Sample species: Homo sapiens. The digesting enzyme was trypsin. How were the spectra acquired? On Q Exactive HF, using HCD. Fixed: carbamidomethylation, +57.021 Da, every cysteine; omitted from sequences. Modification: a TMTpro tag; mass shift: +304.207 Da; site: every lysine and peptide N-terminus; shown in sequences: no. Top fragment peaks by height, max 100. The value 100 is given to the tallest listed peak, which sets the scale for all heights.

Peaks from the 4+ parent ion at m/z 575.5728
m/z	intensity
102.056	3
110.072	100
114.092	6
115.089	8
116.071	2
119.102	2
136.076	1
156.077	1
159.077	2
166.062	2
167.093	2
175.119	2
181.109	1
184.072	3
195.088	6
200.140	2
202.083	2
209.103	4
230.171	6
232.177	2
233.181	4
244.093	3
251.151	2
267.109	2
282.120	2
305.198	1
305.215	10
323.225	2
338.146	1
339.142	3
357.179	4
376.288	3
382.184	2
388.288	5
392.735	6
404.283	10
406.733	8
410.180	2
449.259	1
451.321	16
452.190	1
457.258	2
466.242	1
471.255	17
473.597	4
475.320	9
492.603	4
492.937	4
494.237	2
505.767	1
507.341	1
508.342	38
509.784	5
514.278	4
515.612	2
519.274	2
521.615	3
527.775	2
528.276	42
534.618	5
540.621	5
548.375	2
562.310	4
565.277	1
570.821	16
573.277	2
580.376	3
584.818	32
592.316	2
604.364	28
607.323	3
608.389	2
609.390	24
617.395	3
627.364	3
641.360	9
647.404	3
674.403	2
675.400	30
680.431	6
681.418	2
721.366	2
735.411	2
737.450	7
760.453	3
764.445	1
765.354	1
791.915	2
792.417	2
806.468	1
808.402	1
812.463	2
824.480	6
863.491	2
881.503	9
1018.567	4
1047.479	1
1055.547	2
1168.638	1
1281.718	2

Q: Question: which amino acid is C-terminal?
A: Lysine, K.

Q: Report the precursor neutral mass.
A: From (m/z − 1.00728) × 4 we get 2298.262 Da.

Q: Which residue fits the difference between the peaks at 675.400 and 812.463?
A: A difference of 137.063 is observed; it matches histidine (H), residue mass 137.059.

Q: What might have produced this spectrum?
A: VAEAHENIIHGSGATGK
Confidence: 0.99
Other candidates: -

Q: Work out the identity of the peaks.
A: 102.056 (immonium E), 110.072 (immonium H), 159.077 (int TG), 167.093 (int HG-CO), 181.109 (int AH-CO), 184.072 (int GSG-H2O), 195.088 (int HG), 202.083 (int GSG), 209.103 (int AH), 244.093 (int EN), 251.151 (int IH), 267.109 (int HE), 282.120 (int HGS), 305.198 (y3^2+), 305.215 (cleaved tag), 338.146 (int EAH), 339.142 (int HGSG), 357.179 (int ENI), 376.288 (a1), 404.283 (b1), 406.733 (b5^2+), 451.321 (y1), 452.190 (int AHEN), 471.255 (b6^2+), 473.597 (b10^3+), 475.320 (b2), 492.603 (b11^3+), 492.937 (b11^3+ isotope), 494.237 (int HENI), 508.342 (y2), 509.784 (y8^2+), 519.274 (b7-H2O^2+), 521.615 (b12^3+), 528.276 (b7^2+), 540.621 (b13^3+), 584.818 (b8^2+), 604.364 (b3), 609.390 (y3), 641.360 (b9^2+), 647.404 (a4), 675.400 (b4), 680.431 (y4), 735.411 (y12-H2O^2+), 737.450 (y5), 806.468 (y6-H2O), 812.463 (b5), 824.480 (y6), 863.491 (y7-H2O), 881.503 (y7), 1018.567 (y8), 1055.547 (b7), 1168.638 (b8), 1281.718 (b9)

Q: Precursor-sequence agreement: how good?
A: Taking 575.5717 as the calculated m/z, the error equals +1.9 ppm.

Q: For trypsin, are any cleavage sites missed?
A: None present.

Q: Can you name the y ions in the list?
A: y1, y2, y3, y4, y5, y6, y7 and y8.

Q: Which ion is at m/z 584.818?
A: Identity of m/z 584.818: b8^2+ - the first 8 residues (VAEAHENI), charge 2+.